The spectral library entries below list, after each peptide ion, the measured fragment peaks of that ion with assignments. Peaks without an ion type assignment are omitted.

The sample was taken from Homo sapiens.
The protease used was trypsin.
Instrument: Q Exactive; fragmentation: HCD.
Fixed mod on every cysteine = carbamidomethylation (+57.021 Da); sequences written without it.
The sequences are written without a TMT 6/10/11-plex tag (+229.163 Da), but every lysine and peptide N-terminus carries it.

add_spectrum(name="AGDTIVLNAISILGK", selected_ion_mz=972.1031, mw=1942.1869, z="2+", mass_to_charge=[230.170, 273.212, 299.172, 301.208, 358.231, 376.276, 433.298, 473.256, 546.385, 574.304, 659.394, 687.388, 746.498, 758.460, 786.456, 859.584, 899.540, 930.621, 1013.584, 1044.663, 1084.621, 1157.748, 1197.706, 1256.818, 1266.724, 1284.737, 1379.806, 1470.945], height=[1000, 71, 39, 113, 55, 395, 401, 621, 311, 338, 123, 476, 299, 58, 471, 105, 209, 101, 196, 134, 176, 122, 101, 88, 55, 61, 49, 54], assignment=["whole tag", "a1", "LNA internal", "b1", "b2", "y1", "y2", "b3", "y3", "b4", "a5", "b5", "y5", "a6", "b6", "y6", "b7", "y7", "b8", "y8", "b9", "y9", "b10", "y10", "b11-H2O", "b11", "b12-H2O", "y12"])
Probability: 99%

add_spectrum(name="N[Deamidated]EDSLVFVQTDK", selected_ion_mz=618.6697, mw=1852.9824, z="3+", mass_to_charge=[101.071, 102.056, 120.081, 219.150, 228.136, 230.171, 247.145, 345.197, 351.703, 376.277, 491.305, 589.268, 592.352, 648.303, 658.290, 676.299, 703.386, 720.411, 761.389, 771.373, 789.385, 819.482, 860.459, 888.452, 966.551, 1007.531, 1035.524], height=[130, 118, 1000, 136, 44, 469, 41, 189, 108, 782, 294, 191, 462, 43, 118, 429, 200, 289, 245, 95, 845, 88, 194, 708, 56, 53, 185], assignment=["Imm-Q", "Imm-E", "Imm-F", "VF-CO internal", "VQ internal", "whole tag", "VF internal", "b1", "y4-H2O²⁺", "y1", "y2", "b3", "y3", "a4", "b4-H2O", "b4", "y4-NH3", "y4", "a5", "b5-H2O", "b5", "y5", "a6", "b6", "y6", "a7", "b7"])
Probability: 99%

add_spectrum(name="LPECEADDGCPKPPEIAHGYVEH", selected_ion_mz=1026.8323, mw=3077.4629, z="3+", mass_to_charge=[110.072, 133.044, 156.077, 195.088, 227.103, 230.171, 267.110, 285.120, 315.261, 343.255, 358.152, 384.189, 387.136, 437.241, 455.317, 508.278, 547.252, 569.353, 586.262, 604.273, 645.339, 672.369, 702.241, 741.333, 812.369, 858.426, 915.944, 929.456, 960.488, 964.473, 1044.489, 1077.523, 1134.063, 1159.521, 1169.581, 1216.534, 1248.608, 1368.618, 1376.573], height=[557, 47, 433, 65, 62, 1000, 145, 103, 318, 486, 58, 74, 46, 60, 47, 75, 48, 92, 64, 155, 54, 103, 52, 117, 58, 78, 249, 49, 88, 61, 147, 112, 96, 266, 153, 53, 210, 51, 69], assignment=["Imm-H", "Imm-C(cam)", "y1", "HG internal", "PE internal", "whole tag", "y2-H2O", "y2", "a1", "b1", "HGY internal", "y3", "PEC internal", "PPEI internal", "PK internal", "PPEIA internal", "y4", "b3", "y5-H2O", "y5", "PPEIAH internal", "GCPK internal", "PECEAD internal", "y6", "y7", "b5", "b12²⁺", "b6", "y15²⁺", "b13²⁺", "b7", "b15²⁺", "b16²⁺", "b8", "b17²⁺", "b9", "y11", "y22²⁺", "b10"])
Probability: 99%

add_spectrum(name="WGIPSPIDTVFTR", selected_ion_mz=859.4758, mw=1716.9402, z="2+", mass_to_charge=[120.081, 158.092, 159.091, 167.081, 175.119, 183.149, 185.092, 211.144, 230.170, 259.139, 276.166, 326.170, 388.253, 395.229, 406.208, 416.249, 423.234, 427.218, 445.274, 473.270, 510.253, 522.302, 558.359, 586.354, 611.300, 623.350, 738.377, 752.425, 770.439, 948.513, 1035.546, 1095.600, 1114.590, 1115.580, 1132.598, 1196.652, 1245.675, 1302.703], height=[127, 51, 37, 37, 235, 56, 38, 41, 1000, 66, 46, 141, 130, 38, 81, 259, 39, 43, 43, 819, 77, 43, 470, 643, 38, 660, 67, 52, 197, 91, 59, 99, 55, 68, 789, 36, 39, 219], assignment=["Imm-F", "y1-NH3", "Imm-W", "PS-H2O internal", "y1", "IP-CO internal", "PS internal", "IP internal", "whole tag", "y2-NH3", "y2", "PID internal", "a1", "IPSP internal", "y3-NH3", "b1", "y3", "PIDT internal", "a2", "b2", "PSPID internal", "y4", "a3", "b3", "PSPIDT internal", "y5", "y6", "b5-H2O", "b5", "y8", "y9", "b8", "y10-H2O", "y10-NH3", "y10", "b9", "y11", "y12"])
Probability: 99%

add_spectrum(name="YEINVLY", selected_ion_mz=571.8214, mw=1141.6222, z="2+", mass_to_charge=[102.055, 136.076, 182.082, 228.134, 230.171, 295.165, 393.234, 494.279, 522.277, 607.362, 635.361, 721.408, 749.404, 820.477, 848.472], height=[110, 286, 84, 20, 224, 23, 87, 59, 427, 47, 351, 135, 1000, 101, 156], assignment=["Imm-E", "Imm-Y", "y1", "IN internal", "whole tag", "y2", "b1", "a2", "b2", "a3", "b3", "a4", "b4", "a5", "b5"])
Probability: 98%